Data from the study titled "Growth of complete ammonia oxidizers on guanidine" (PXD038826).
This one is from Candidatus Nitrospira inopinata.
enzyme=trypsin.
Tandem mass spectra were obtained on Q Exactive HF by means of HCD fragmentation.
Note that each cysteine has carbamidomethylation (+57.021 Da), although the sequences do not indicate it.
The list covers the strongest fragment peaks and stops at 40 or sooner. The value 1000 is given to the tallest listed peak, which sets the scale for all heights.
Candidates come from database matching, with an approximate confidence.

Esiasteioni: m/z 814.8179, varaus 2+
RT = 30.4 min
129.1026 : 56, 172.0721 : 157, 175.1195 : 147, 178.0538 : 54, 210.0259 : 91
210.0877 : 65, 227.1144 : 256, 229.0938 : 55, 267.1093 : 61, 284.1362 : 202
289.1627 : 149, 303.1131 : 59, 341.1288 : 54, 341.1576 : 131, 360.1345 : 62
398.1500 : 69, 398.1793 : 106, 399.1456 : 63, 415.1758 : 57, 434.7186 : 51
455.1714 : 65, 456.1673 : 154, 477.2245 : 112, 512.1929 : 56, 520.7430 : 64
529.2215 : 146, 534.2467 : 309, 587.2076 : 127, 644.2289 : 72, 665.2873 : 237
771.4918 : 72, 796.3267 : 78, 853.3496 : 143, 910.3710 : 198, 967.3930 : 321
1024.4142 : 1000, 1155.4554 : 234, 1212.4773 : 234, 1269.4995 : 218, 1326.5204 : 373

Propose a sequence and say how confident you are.
GGGMGGGMGGGGMMGGMGGR
Chance of being right: 99%

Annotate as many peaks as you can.
172.07: b3
175.12: y1
229.09: GGGG internal
289.16: y3
303.11: b4
360.13: b5
399.15: b6-18
456.17: b7-18
477.22: y5
534.25: y6
587.21: b8-18
644.23: b9-18
665.29: y7
796.33: y8
853.35: y9
910.37: y10
967.39: y11
1024.41: y12
1155.46: y13
1212.48: y14
1269.50: y15
1326.52: y16

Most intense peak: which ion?
The signal at m/z 1024.4142 corresponds to y12, namely the last 12 residues (GGGGMMGGMGGR), charge 1+.

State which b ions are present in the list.
b3, b4 and b5.

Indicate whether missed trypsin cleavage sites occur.
None present.

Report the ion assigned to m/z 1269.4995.
The annotation at m/z 1269.4995 is y15, which stands for the last 15 residues (GGMGGGGMMGGMGGR), charge 1+.